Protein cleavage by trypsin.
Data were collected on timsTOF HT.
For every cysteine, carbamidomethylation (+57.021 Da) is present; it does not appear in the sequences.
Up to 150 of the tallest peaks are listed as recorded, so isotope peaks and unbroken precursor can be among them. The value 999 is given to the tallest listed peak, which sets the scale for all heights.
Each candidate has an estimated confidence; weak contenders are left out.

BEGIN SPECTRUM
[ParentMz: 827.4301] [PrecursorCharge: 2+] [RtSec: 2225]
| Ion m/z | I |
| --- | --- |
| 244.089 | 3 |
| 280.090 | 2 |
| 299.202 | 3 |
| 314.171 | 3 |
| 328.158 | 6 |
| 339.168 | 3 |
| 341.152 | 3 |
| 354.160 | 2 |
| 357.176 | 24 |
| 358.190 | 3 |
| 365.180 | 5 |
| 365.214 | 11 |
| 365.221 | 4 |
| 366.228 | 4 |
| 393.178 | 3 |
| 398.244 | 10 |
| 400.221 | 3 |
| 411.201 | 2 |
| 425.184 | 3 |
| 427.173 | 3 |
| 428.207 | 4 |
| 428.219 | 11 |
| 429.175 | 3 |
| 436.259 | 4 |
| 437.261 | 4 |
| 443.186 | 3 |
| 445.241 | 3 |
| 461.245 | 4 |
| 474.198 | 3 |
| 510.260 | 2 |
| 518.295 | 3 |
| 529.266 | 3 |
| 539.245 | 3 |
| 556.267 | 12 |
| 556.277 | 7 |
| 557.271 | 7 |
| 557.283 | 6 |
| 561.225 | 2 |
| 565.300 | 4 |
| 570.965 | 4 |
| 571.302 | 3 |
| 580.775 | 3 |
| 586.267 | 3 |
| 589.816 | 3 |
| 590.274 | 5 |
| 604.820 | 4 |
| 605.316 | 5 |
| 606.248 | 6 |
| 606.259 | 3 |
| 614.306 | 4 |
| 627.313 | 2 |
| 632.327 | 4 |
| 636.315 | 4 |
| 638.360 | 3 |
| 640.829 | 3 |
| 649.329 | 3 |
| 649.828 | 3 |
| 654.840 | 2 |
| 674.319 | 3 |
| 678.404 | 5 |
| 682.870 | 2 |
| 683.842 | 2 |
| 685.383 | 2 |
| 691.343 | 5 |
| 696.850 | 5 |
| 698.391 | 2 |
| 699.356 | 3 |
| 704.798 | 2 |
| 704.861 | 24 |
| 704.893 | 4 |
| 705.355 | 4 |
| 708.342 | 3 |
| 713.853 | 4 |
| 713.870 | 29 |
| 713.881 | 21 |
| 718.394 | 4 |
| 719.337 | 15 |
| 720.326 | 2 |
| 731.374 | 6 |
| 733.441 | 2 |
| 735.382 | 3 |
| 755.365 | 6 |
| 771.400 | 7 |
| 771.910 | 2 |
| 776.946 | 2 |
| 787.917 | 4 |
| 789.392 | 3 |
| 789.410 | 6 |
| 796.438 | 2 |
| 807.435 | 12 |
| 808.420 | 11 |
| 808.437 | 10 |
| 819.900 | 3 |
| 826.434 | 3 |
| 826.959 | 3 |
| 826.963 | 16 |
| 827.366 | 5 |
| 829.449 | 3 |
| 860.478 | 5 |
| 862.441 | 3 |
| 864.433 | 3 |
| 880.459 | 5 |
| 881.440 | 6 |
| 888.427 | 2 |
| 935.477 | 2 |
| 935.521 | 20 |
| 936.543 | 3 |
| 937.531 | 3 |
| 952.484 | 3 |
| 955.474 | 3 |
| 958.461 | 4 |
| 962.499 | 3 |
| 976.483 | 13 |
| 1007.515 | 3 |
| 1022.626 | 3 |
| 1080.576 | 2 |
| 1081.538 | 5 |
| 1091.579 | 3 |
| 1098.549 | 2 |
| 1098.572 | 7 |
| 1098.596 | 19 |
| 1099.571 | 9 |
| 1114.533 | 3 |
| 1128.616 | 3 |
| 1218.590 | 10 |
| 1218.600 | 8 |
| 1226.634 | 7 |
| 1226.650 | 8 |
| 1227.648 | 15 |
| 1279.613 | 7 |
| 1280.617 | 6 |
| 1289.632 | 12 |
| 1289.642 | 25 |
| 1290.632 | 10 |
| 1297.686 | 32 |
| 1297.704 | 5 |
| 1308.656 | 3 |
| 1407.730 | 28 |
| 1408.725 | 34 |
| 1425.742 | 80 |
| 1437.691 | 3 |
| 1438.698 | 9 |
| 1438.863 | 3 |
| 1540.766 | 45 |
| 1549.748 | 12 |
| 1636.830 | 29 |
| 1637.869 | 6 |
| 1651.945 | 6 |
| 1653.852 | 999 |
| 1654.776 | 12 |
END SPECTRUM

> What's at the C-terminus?
Lysine, written K.

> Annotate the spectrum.
314.171: int(LEA), 339.168: b3-H2O, 357.176: b3, 365.214: y3, 400.221: a4, 428.219: b4, 436.259: y4, 443.186: int(DQAQ), 539.245: b5-NH3, 556.267: b5, 557.271: b5 M+1, 565.300: y5, 604.820: y10-H2O++, 605.316: y10-NH3++, 636.315: b11-H2O++, 640.829: y11-NH3++, 691.343: a6, 704.861: y12-NH3++, 719.337: b6, 789.410: y7-H2O, 807.435: y7, 808.437: y7 M+1, 935.521: y8, 958.461: b8-H2O, 976.483: b8, 1080.576: y9-H2O, 1081.538: y9-NH3, 1098.596: y9, 1218.590: b10, 1226.650: y10, 1289.642: b11, 1297.686: y11, 1407.730: y12-H2O, 1408.725: y12-NH3, 1425.742: y12, 1540.766: y13, 1653.852: parent

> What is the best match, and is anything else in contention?
LDQAQYKELEAFAK 0.99